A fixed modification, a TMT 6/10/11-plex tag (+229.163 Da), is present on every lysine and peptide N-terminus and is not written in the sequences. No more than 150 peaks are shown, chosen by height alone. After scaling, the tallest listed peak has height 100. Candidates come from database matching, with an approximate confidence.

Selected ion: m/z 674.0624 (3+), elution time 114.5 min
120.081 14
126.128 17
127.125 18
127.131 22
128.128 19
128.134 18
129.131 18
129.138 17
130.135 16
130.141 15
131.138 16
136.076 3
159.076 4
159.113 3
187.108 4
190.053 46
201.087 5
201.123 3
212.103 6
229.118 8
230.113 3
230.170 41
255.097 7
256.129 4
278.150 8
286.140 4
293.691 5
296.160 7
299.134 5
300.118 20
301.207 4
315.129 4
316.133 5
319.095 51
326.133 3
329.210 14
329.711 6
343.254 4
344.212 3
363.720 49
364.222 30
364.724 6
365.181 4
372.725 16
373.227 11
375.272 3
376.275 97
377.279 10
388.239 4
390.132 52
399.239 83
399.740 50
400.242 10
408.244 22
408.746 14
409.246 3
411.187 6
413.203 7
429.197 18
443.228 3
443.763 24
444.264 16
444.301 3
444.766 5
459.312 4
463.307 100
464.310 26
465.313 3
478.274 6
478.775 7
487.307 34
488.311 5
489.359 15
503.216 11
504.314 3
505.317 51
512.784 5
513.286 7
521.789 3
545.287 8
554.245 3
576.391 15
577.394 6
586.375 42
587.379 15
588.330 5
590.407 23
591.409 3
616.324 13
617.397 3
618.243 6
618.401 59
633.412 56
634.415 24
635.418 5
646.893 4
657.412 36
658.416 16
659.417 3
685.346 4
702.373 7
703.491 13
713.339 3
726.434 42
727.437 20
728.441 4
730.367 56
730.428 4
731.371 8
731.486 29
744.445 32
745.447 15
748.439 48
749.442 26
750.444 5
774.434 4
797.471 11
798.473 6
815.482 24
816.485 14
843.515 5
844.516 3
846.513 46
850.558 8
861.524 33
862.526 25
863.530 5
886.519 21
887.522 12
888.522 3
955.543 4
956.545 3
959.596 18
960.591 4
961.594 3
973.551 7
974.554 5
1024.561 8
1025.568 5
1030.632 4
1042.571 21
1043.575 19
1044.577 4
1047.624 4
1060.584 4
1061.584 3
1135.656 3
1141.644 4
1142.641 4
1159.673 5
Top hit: ASVVASAASSVLDGISK
Match confidence: 0.99
PTMs: only the fixed ones; Formula: C82[13C]8H156N20[15N]2O29; Calculated monoisotopic mass: 2019.1618 Da; Precursor error: +1.8 ppm; Backbone bonds with an ion: 16 of 16; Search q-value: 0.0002; Protein: Unc-13, isoform C (unc-13, Q9V483); Position in protein: 969-985; Taxon: Drosophila melanogaster; Neutral mass: 2019.165 Da; Residues whose order the peaks leave open: none
Peak labels: 126.13 = reporter ion, 127.13 = reporter ion, 127.13 = reporter ion, 128.13 = reporter ion, 128.13 = reporter ion, 129.13 = reporter ion, 129.14 = reporter ion, 130.14 = reporter ion, 130.14 = reporter ion, 131.14 = reporter ion, 212.10 = internal ASA-18, 230.11 = internal ASA, 230.17 = intact tag, 286.14 = internal LDG, 301.21 = b1, 376.28 = y1, 377.28 = y1+i, 388.24 = b2, 459.31 = a3, 463.31 = y2, 464.31 = y2+i, 465.31 = y2+2i, 487.31 = b3, 488.31 = b3+i, 576.39 = y3, 577.39 = y3+i, 586.38 = b4, 587.38 = b4+i, 633.41 = y4, 634.42 = y4+i, 635.42 = y4+2i, 657.41 = b5, 658.42 = b5+i, 659.42 = b5+2i, 726.43 = b6-18, 727.44 = b6-18+i, 728.44 = b6-18+2i, 730.43 = y5-18, 744.45 = b6, 745.45 = b6+i, 748.44 = y5, 749.44 = y5+i, 750.44 = y5+2i, 797.47 = b7-18, 798.47 = b7-18+i, 815.48 = b7, 816.49 = b7+i, 843.52 = y6-18, 844.52 = y6-18+i, 861.52 = y6, 862.53 = y6+i, 863.53 = y6+2i, 886.52 = b8, 887.52 = b8+i, 888.52 = b8+2i, 955.54 = b9-18, 956.55 = b9-18+i, 973.55 = b9, 974.55 = b9+i, 1042.57 = b10-18, 1043.58 = b10-18+i, 1044.58 = b10-18+2i, 1047.62 = y8, 1060.58 = b10, 1061.58 = b10+i, 1141.64 = b11-18, 1142.64 = b11-18+i

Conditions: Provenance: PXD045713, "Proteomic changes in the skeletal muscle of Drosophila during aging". The sample was sourced from Drosophila melanogaster. The sample: run type: fraction series; strain: w1118; material: thorax (skeletal muscle), male; mixed conditions: age 1 week and 8 weeks; fraction: 10. Protease for the digest: trypsin. Instrument: Orbitrap Fusion; fragmentation: HCD.